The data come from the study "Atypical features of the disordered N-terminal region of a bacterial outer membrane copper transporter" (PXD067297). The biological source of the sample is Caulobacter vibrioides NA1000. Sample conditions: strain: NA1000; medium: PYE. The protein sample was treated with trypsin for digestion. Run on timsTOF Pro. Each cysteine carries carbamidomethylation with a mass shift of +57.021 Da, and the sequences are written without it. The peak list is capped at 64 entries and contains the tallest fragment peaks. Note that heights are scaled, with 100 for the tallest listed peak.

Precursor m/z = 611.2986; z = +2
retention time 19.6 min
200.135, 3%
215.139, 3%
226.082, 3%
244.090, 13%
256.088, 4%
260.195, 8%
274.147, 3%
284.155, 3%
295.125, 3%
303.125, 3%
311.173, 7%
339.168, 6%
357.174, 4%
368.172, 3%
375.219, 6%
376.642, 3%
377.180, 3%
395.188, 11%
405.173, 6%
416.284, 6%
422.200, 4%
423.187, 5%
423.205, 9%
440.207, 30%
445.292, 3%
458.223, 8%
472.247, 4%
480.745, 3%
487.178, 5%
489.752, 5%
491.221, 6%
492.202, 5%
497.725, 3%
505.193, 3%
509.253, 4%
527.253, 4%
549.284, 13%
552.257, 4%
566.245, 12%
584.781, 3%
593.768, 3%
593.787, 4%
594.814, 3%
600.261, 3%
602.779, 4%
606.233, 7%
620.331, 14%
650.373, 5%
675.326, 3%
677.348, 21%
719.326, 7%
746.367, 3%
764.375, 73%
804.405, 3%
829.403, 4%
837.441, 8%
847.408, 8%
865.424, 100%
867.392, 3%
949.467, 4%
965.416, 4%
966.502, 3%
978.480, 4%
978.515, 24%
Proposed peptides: {"ENITSGASSDIK": "99%"}
Elemental formula: C49H84N14O22
Error: -4.8 ppm
Bonds covered: 8 of 11
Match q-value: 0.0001
Protein: ATP-dependent zinc metalloprotease FtsH (ftsH, B8H444)
Species: Caulobacter vibrioides
Stretches of unproven order: E1-N2, I11-K12
What each peak is: 260.20 -> y2, 375.22 -> y3, 549.28 -> y5, 620.33 -> y6, 677.35 -> y7, 764.38 -> y8, 865.42 -> y9, 978.52 -> y10, 489.75 -> y10++, 244.09 -> b2, 357.17 -> b3, 458.22 -> b4, 746.37 -> y8-H2O, 847.41 -> y9-H2O, 480.75 -> y10-H2O++, 226.08 -> b2-H2O, 339.17 -> b3-H2O, 440.21 -> b4-H2O, 527.25 -> b5-H2O, 602.78 -> parent-NH3++, 215.14 -> internal-IT